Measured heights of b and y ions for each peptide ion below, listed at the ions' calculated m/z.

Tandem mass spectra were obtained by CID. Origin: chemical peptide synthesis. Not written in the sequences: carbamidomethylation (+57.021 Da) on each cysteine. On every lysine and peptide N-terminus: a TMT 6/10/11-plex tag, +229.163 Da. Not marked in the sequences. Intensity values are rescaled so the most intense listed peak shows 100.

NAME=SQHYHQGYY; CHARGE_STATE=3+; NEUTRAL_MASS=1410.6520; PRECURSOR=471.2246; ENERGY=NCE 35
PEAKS
mz 182.081 height 12 id y1 | mz 291.664 height 2 id b3++ | mz 345.145 height 4 id y2 | mz 373.195 height 1 id b4++
mz 402.166 height 45 id y3 | mz 441.725 height 11 id b5++ | mz 445.261 height 2 id b2 | mz 505.754 height 5 id b6++
mz 530.225 height 2 id y4 | mz 534.265 height 22 id b7++ | mz 582.320 height 1 id b3 | mz 615.796 height 100 id b8++
mz 745.383 height 2 id b4 | mz 830.347 height 1 id y6

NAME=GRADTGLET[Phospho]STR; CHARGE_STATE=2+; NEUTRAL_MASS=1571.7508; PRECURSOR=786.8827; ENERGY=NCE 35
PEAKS
mz 276.167 height 3 id y2 | mz 287.192 height 1 id b1 | mz 363.199 height 13 id y3 | mz 393.673 height 1 id y6++
mz 422.184 height 1 id y7++ | mz 443.293 height 9 id b2 | mz 472.708 height 4 id y8++ | mz 514.330 height 4 id b3
mz 515.280 height 5 id b8++ | mz 530.221 height 3 id y9++ | mz 544.213 height 9 id y4 | mz 565.740 height 2 id y10++
mz 605.787 height 3 id b9++ | mz 629.357 height 100 id b4 | mz 643.790 height 1 id y11++ | mz 649.303 height 1 id b10++
mz 673.255 height 2 id y5 | mz 699.827 height 6 id b11++ | mz 730.405 height 47 id b5 | mz 843.361 height 5 id y7
mz 900.510 height 5 id b7 | mz 944.408 height 56 id y8 | mz 1029.553 height 33 id b8 | mz 1059.435 height 3 id y9
mz 1130.473 height 5 id y10 | mz 1210.567 height 1 id b9 | mz 1398.646 height 3 id b11

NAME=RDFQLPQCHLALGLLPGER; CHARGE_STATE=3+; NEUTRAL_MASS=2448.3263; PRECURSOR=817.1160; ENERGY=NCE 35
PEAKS
mz 304.162 height 1 id y2 | mz 361.183 height 1 id y3 | mz 386.271 height 4 id b1 | mz 388.716 height 3 id b4++
mz 445.258 height 4 id b5++ | mz 458.236 height 18 id y4 | mz 463.277 height 3 id y9++ | mz 493.785 height 2 id b6++
mz 501.298 height 10 id b2 | mz 557.814 height 5 id b7++ | mz 571.320 height 12 id y5 | mz 588.348 height 8 id y11++
mz 637.829 height 6 id b8++ | mz 648.367 height 3 id b3 | mz 668.364 height 2 id y12++ | mz 684.404 height 14 id y6
mz 706.359 height 64 id b9++ | mz 732.393 height 6 id y13++ | mz 741.425 height 51 id y7 | mz 762.901 height 75 id b10++
mz 776.425 height 13 id b4 | mz 780.919 height 54 id y14++ | mz 798.419 height 100 id b11++ | mz 837.461 height 7 id y15++
mz 854.509 height 61 id y8 | mz 883.472 height 12 id b13++ | mz 889.509 height 19 id b5 | mz 901.491 height 1 id y16++
mz 925.547 height 53 id y9 | mz 940.014 height 31 id b14++ | mz 975.025 height 12 id y17++ | mz 986.562 height 2 id b6
mz 996.556 height 44 id b15++ | mz 1032.538 height 2 id y18++ | mz 1038.631 height 15 id y10 | mz 1045.083 height 2 id b16++
mz 1073.593 height 2 id b17++ | mz 1114.621 height 4 id b7 | mz 1138.115 height 13 id b18++ | mz 1175.690 height 6 id y11
mz 1274.651 height 3 id b8 | mz 1335.720 height 4 id y12 | mz 1411.710 height 1 id b9 | mz 1463.779 height 1 id y13
mz 1560.832 height 5 id y14

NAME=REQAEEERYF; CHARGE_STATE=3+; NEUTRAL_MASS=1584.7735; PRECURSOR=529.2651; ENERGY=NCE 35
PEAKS
mz 166.086 height 10 id y1 | mz 193.639 height 5 id b1++ | mz 243.129 height 1 id y3++ | mz 258.161 height 13 id b2++
mz 322.190 height 12 id b3++ | mz 329.150 height 10 id y2 | mz 357.708 height 8 id b4++ | mz 372.172 height 2 id y5++
mz 386.271 height 5 id b1 | mz 422.230 height 46 id b5++ | mz 436.693 height 5 id y6++ | mz 472.211 height 24 id y7++
mz 485.251 height 34 id y3 | mz 486.751 height 100 id b6++ | mz 515.314 height 26 id b2 | mz 551.272 height 50 id b7++
mz 600.762 height 4 id y9++ | mz 614.293 height 51 id y4 | mz 629.323 height 5 id b8++ | mz 643.372 height 3 id b3
mz 710.855 height 7 id b9++ | mz 714.410 height 38 id b4 | mz 743.336 height 38 id y5 | mz 843.452 height 2 id b5
mz 872.378 height 18 id y6 | mz 943.416 height 10 id y7 | mz 972.495 height 1 id b6 | mz 1071.474 height 3 id y8
mz 1101.537 height 1 id b7

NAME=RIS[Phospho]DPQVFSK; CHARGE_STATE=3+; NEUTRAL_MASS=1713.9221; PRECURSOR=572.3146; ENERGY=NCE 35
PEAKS
mz 193.639 height 3 id b1++ | mz 250.181 height 2 id b2++ | mz 305.692 height 2 id y3++ | mz 333.681 height 8 id b3++
mz 355.226 height 3 id y4++ | mz 376.276 height 24 id y1 | mz 386.271 height 4 id b1 | mz 391.194 height 38 id b4++
mz 419.255 height 2 id y5++ | mz 439.720 height 4 id b5++ | mz 463.308 height 45 id y2 | mz 467.782 height 89 id y6++
mz 499.355 height 4 id b2 | mz 503.750 height 46 id b6++ | mz 525.295 height 4 id y7++ | mz 553.284 height 69 id b7++
mz 610.376 height 85 id y3 | mz 626.818 height 12 id b8++ | mz 665.336 height 3 id y9++ | mz 666.354 height 3 id b3
mz 670.334 height 4 id b9++ | mz 709.445 height 46 id y4 | mz 781.381 height 100 id b4 | mz 837.503 height 3 id y5
mz 934.556 height 81 id y6 | mz 1006.492 height 1 id b6 | mz 1049.583 height 4 id y7

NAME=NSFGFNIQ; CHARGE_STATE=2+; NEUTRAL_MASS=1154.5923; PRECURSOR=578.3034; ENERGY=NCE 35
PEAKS
mz 260.160 height 11 id y2 | mz 344.213 height 3 id b1 | mz 374.203 height 10 id y3 | mz 431.245 height 9 id b2
mz 521.272 height 10 id y4 | mz 635.335 height 7 id b4 | mz 725.362 height 6 id y6 | mz 782.403 height 30 id b5
mz 812.394 height 2 id y7 | mz 896.446 height 39 id b6 | mz 1009.530 height 100 id b7

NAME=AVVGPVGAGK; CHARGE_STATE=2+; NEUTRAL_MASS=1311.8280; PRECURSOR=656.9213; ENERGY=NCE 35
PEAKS
mz 301.207 height 31 id b1 | mz 376.276 height 21 id y1 | mz 379.242 height 3 id y6++ | mz 400.276 height 79 id b2
mz 407.753 height 2 id y7++ | mz 433.297 height 20 id y2 | mz 457.287 height 3 id y8++ | mz 499.344 height 61 id b3
mz 504.334 height 11 id y3 | mz 506.821 height 7 id y9++ | mz 556.366 height 42 id b4 | mz 561.356 height 37 id y4
mz 660.424 height 1 id y5 | mz 752.487 height 16 id b6 | mz 757.477 height 44 id y6 | mz 809.508 height 10 id b7
mz 814.498 height 100 id y7 | mz 880.545 height 14 id b8 | mz 913.567 height 60 id y8 | mz 937.567 height 7 id b9
mz 1012.635 height 16 id y9

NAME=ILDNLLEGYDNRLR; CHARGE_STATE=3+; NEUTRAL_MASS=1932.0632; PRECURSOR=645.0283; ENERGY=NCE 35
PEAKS
mz 279.677 height 73 id y4++ | mz 288.203 height 6 id y2 | mz 337.191 height 4 id y5++ | mz 343.254 height 11 id b1
mz 418.722 height 3 id y6++ | mz 444.304 height 1 id y3 | mz 447.233 height 89 id y7++ | mz 456.338 height 9 id b2
mz 511.754 height 7 id y8++ | mz 558.347 height 9 id y4 | mz 568.296 height 5 id y9++ | mz 571.365 height 59 id b3
mz 624.838 height 12 id y10++ | mz 673.374 height 21 id y5 | mz 681.860 height 100 id y11++ | mz 685.408 height 34 id b4
mz 739.373 height 8 id y12++ | mz 795.915 height 24 id y13++ | mz 798.492 height 49 id b5 | mz 823.441 height 32 id b12++
mz 836.437 height 2 id y6 | mz 879.983 height 44 id b13++ | mz 893.459 height 9 id y7 | mz 911.576 height 13 id b6
mz 1022.501 height 5 id y8 | mz 1040.619 height 23 id b7 | mz 1097.640 height 3 id b8 | mz 1135.585 height 1 id y9
mz 1260.704 height 1 id b9 | mz 1375.731 height 25 id b10